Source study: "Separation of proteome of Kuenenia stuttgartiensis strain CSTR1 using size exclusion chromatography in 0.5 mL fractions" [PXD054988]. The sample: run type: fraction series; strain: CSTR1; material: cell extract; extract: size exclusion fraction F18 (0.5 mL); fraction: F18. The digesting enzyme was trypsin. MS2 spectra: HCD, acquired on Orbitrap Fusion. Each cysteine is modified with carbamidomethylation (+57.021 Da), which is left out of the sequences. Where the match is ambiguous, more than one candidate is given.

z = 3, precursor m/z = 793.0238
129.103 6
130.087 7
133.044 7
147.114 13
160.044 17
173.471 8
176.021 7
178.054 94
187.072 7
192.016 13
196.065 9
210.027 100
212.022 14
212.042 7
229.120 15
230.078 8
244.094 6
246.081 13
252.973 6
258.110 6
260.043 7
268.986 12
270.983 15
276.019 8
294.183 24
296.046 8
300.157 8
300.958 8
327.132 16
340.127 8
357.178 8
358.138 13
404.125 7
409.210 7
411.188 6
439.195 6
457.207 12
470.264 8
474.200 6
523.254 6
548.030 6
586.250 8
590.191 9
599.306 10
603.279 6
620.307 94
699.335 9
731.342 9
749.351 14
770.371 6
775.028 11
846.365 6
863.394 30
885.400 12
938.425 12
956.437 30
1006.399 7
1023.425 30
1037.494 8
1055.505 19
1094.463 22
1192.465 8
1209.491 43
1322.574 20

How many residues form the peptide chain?
Length: 23 residues.

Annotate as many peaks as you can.
147.11 (y(1)), 294.18 (y(2)), 409.21 (y(3)), 523.25 (y(4)), 620.31 (y(5)), 749.35 (y(6)), 863.39 (y(7)), 1023.43 (y(8)), 1094.46 (y(9)), 1209.49 (y(10)), 1322.57 (y(11)), 230.08 (b(3)), 358.14 (b(5)), 457.21 (b(6)), 586.25 (b(7)), 699.34 (b(8)), 770.37 (b(9)), 885.40 (b(10)), 956.44 (b(11)), 1055.51 (b(12)), 129.10 (y(1)-H2O), 130.09 (y(1)-NH3), 603.28 (y(5)-NH3), 731.34 (y(6)-H2O), 846.37 (y(7)-NH3), 1006.40 (y(8)-NH3), 1192.47 (y(10)-NH3), 340.13 (b(5)-H2O), 439.20 (b(6)-H2O), 938.43 (b(11)-H2O), 1037.49 (b(12)-H2O), 187.07 (int AD), 229.12 (int VE), 244.09 (int NE), 258.11 (int ADA), 300.16 (int AVE), 327.13 (int PND), 357.18 (int GAVE), 404.13 (int CNE), 474.20 (int PNDF), 133.04 (Imm-C(cam))

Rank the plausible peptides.
GGDGAVELADAVIDACNEPNDFK
Confidence: very strong

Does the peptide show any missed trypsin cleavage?
No, none.